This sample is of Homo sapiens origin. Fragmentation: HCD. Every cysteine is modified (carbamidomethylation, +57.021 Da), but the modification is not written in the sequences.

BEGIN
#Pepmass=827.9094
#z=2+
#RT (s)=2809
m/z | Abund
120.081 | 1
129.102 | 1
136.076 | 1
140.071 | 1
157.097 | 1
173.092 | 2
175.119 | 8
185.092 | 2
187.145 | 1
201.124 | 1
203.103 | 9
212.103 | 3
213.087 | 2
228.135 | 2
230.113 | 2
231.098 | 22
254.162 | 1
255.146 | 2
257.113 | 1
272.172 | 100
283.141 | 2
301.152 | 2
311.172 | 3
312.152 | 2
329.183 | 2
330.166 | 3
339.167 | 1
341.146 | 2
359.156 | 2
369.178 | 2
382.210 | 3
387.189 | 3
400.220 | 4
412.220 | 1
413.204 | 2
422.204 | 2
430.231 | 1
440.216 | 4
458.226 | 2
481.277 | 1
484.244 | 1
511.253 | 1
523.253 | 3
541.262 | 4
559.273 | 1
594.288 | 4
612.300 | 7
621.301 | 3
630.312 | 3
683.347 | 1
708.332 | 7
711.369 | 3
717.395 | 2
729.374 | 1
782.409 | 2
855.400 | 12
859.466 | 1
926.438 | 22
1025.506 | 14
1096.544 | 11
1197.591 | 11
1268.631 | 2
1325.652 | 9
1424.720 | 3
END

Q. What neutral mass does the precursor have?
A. Applying (m/z − 1.00728) × 2 yields 1653.804 Da.

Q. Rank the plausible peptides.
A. TEVGATAVAFSSFDPR (99%)

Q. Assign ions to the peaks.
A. 120.081: Imm-F | 129.102: internal-VG-CO | 157.097: internal-VG | 173.092: internal-AT | 175.119: y1+ | 203.103: a2+ | 212.103: internal-GAT-H2O | 213.087: b2-H2O+ | 228.135: internal-VGA | 230.113: internal-GAT | 231.098: b2+ | 254.162: y2-H2O+ | 255.146: y2-NH3+ | 272.172: y2+ | 301.152: internal-GATA | 312.152: b3-H2O+ | 329.183: internal-VGAT | 330.166: b3+ | 369.178: b4-H2O+ | 387.189: b4+ | 430.231: a5+ | 440.216: b5-H2O+ | 458.226: b5+ | 541.262: b6-H2O+ | 559.273: b6+ | 612.300: b7-H2O+ | 621.301: y5+ | 630.312: b7+ | 708.332: y6+ | 711.369: b8-H2O+ | 729.374: b8+ | 782.409: b9-H2O+ | 855.400: y7+ | 926.438: y8+ | 1025.506: y9+ | 1096.544: y10+ | 1197.591: y11+ | 1325.652: y13+ | 1424.720: y14+

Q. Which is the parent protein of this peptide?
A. Cytoplasmic dynein 2 intermediate chain 2 (DYNC2I2, Q96EX3), residues 333 to 348.

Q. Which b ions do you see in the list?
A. b2, b3, b4, b5, b6, b7 and b8.

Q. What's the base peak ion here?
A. Peak at m/z 272.172, assigned y2+: the last 2 residues (PR), charge 1+.

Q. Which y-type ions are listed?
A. y1, y2, y5, y6, y7, y8, y9, y10, y11, y13 and y14.